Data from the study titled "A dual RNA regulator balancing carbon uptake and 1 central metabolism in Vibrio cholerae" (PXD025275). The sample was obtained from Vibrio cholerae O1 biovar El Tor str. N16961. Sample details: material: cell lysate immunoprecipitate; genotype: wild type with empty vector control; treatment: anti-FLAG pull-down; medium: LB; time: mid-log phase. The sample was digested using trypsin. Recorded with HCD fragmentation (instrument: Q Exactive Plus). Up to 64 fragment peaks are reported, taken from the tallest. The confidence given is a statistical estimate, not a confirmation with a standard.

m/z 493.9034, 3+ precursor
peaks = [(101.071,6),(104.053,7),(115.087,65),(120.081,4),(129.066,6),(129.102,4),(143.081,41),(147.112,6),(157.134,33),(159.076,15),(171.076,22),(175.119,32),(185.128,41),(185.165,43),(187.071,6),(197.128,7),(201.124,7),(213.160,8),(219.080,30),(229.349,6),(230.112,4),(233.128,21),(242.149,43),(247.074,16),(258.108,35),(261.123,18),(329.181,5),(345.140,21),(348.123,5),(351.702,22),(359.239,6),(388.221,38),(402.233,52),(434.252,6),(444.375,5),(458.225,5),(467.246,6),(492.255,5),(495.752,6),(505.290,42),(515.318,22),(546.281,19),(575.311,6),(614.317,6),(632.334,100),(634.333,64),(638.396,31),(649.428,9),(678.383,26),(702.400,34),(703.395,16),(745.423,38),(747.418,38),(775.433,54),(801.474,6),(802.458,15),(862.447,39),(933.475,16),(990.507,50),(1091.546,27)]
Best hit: AADMTGADIEAMKR
Reliability: high
Modified residues: none
Formula: C59H102N18O22S2
Calculated monoisotopic mass: 1478.6857 Da
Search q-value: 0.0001
From protein: Large ribosomal subunit protein uL11 (rplK, Q9KV34)
Annotated peaks:
- 104.053: immonium M
- 115.087: a2+
- 143.081: b2+
- 175.119: y1+
- 230.112: a3+
- 258.108: b3+
- 345.140: int TGAD
- 348.123: int DMT
- 434.252: y3+
- 467.246: y8++
- 495.752: y9++
- 505.290: y4+
- 546.281: y10++
- 634.333: y5+
- 747.418: y6+
- 862.447: y7+
- 933.475: y8+
- 990.507: y9+
- 1091.546: y10+